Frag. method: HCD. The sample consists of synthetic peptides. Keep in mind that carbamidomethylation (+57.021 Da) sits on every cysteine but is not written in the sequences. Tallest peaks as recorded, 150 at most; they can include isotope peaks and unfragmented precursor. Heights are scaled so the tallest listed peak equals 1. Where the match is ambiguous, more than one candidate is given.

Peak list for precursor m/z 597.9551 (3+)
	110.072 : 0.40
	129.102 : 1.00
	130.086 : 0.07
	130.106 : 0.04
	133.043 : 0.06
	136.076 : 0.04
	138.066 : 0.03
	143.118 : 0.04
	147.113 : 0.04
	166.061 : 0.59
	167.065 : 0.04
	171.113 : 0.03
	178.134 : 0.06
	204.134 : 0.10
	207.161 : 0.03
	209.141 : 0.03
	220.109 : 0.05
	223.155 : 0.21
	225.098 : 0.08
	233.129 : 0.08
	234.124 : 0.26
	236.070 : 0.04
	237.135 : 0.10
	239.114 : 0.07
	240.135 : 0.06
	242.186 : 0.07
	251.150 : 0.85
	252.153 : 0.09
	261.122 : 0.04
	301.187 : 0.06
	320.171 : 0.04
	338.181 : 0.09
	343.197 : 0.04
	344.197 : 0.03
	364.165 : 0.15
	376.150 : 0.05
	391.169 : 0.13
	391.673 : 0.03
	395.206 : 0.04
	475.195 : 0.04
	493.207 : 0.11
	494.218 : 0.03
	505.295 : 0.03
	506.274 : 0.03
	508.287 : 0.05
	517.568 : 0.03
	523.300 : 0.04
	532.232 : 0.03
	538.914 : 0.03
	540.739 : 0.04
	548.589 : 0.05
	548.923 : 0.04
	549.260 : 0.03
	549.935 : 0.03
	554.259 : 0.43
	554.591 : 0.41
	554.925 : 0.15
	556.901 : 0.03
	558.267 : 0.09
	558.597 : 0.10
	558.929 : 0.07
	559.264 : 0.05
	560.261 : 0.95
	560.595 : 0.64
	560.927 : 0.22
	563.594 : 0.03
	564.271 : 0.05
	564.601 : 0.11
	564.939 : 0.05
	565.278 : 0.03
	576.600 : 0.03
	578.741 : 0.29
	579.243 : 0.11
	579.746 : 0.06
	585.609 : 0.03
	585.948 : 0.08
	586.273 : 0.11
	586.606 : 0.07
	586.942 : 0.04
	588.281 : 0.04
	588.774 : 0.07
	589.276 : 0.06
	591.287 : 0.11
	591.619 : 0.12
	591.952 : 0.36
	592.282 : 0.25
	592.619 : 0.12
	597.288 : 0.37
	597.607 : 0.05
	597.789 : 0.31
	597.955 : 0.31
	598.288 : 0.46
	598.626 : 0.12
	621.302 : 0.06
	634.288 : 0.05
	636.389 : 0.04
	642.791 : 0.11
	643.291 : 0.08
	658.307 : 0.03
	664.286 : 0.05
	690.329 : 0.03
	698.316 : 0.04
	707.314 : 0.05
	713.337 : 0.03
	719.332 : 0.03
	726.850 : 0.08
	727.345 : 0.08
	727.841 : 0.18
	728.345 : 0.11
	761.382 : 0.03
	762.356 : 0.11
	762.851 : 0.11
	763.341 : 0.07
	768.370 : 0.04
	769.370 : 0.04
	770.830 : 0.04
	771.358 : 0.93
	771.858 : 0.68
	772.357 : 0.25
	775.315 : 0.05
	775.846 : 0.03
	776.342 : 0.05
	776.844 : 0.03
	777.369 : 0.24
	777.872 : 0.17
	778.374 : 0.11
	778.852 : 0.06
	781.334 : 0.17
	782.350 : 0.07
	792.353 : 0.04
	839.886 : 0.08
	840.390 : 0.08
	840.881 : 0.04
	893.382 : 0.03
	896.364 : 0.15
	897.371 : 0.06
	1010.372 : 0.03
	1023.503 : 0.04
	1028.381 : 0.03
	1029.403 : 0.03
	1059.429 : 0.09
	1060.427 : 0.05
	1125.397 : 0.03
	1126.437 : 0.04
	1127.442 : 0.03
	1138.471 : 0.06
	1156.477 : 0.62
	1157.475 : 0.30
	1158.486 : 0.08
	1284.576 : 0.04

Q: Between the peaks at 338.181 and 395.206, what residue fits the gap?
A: The match is glycine (G): gap 57.025, residue mass 57.021.

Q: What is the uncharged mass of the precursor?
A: 1790.843 Da, from (m/z − 1.00728) × 3.

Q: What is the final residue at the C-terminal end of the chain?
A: K (lysine).

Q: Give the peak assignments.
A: y_1 147.11, y_2 204.13, y_3 364.17, y_4 493.21, y_5 621.30, y_6 781.33, y_6²⁺ 391.17, y_7 896.36, y_8 1059.43, y_9 1156.48, y_9²⁺ 578.74, y_10 1284.58, y_10²⁺ 642.79, y_12²⁺ 727.84, y_13²⁺ 771.36, y_14²⁺ 839.89, y_14³⁺ 560.26, b_2 251.15, b_3 338.18, b_4 395.21, b_5 508.29, b_6 636.39, b_9²⁺ 506.27, y_1-H2O 129.10, y_1-NH3 130.09, y_4-H2O 475.20, y_9-H2O 1138.47, y_11-H2O²⁺ 690.33, y_12-NH3²⁺ 719.33, y_13-H2O²⁺ 762.36, b_3-H2O 320.17, a_2 223.16, prec-H2O³⁺ 591.95, prec³⁺ 597.96, int GL-CO 143.12, int GL 171.11, int HS 225.10, int PY-CO 233.13, int LK 242.19, int PY 261.12, int PYD 376.15, immonium H 110.07, immonium C(cam) 133.04, immonium Y 136.08, y_1-H2O+i 130.11, b_2+i 252.15, y_6²⁺+i 391.67, y_14³⁺+i 560.60, y_14³⁺+2i 560.93, y_9²⁺+i 579.24, y_9²⁺+2i 579.75, prec-H2O³⁺+i 592.28, prec-H2O³⁺+2i 592.62, prec³⁺+i 598.29, prec³⁺+2i 598.63, y_10²⁺+i 643.29, y_12²⁺+i 728.35, y_13-H2O²⁺+i 762.85, y_13²⁺+i 771.86, y_13²⁺+2i 772.36, y_14²⁺+i 840.39, y_7+i 897.37, y_8+i 1060.43, y_9+i 1157.48, y_9+2i 1158.49

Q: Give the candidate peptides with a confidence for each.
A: IHSGLKPYDCKECGK (firm, 99%)